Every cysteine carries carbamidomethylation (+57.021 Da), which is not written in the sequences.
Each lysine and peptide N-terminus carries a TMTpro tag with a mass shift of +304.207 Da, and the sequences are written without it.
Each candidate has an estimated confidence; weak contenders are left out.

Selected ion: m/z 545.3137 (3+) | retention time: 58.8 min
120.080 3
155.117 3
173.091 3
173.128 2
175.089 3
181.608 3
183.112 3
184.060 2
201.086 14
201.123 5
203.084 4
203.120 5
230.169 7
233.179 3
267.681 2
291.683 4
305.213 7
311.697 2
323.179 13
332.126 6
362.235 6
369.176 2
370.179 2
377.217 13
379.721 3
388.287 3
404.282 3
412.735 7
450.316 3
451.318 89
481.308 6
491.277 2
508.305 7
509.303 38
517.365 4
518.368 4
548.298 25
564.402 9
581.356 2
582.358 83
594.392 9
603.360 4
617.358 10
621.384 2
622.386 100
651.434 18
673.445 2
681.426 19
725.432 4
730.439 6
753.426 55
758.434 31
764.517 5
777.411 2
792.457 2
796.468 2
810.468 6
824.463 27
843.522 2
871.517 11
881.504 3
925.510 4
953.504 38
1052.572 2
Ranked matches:
  GFIMAEVMK: 99%
Molecular formula: C62[13C]14H126N12[15N]4O18S2 | Theoretical neutral mass: 1632.9229 Da | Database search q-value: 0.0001 | Source protein: Obg-like ATPase 1 (OLA1, Q9NTK5) | Residues: 341-349 | Protein's organism: Homo sapiens | Measured neutral mass: 1632.919 Da
Identified fragments: 622.386 b_3; 451.318 y_1; 582.358 y_2; 753.426 b_4; 953.504 b_6; 509.303 b_2; 824.463 b_5; 681.426 y_3; 201.086 AE internal; 594.392 a_3; 305.213 whole tag; 362.235 b_1; 810.468 y_4; 481.308 a_2; 332.126 MAE internal; 925.510 a_6; 203.084 MA internal; 725.432 a_4; 291.683 y_2++; 881.504 y_5; 173.091 AE-CO internal; 120.080 imm(F); 175.089 MA-CO internal; 792.457 y_4-H2O; 796.468 a_5; 1052.572 b_7

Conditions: The sample derives from Homo sapiens. Conditions of this sample: material: Merkel cell carcinoma cells. Proteins were cut into peptides with trypsin. The measurements used Orbitrap Eclipse as the mass spectrometer and HCD for fragmentation.